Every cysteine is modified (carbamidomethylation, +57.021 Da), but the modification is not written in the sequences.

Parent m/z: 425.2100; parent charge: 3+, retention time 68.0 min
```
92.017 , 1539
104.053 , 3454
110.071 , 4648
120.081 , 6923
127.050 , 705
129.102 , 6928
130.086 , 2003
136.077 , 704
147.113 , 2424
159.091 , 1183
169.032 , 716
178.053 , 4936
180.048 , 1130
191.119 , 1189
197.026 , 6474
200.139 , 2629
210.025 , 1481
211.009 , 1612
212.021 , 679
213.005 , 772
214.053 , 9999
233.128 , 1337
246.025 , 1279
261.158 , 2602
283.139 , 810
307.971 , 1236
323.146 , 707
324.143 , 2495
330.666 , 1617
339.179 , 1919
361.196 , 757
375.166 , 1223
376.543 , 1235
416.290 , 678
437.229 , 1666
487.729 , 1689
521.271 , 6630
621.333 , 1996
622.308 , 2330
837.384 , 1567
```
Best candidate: IWHANMPYNK [0.99]
Modifications: none; Molecular formula: C59H84N16O14S; Precursor mass error: +0.6 ppm; Intensity explained: 41%
Interpreted peaks: y1-H2O 129.102, y4 521.271, H immonium 110.071, M immonium 104.053, y2 261.158, y1 147.113, b5 622.308, y1-NH3 130.086, y8 2+ 487.729, b3 437.229, y7 837.384, y6-NH3 2+ 375.166, W immonium 159.091, internal HAN 323.146, Y immonium 136.077

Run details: Source species: Arabidopsis thaliana. Recorded for this sample: strain: Col-0; material: flower buds. enzyme=trypsin. Recorded on Q Exactive.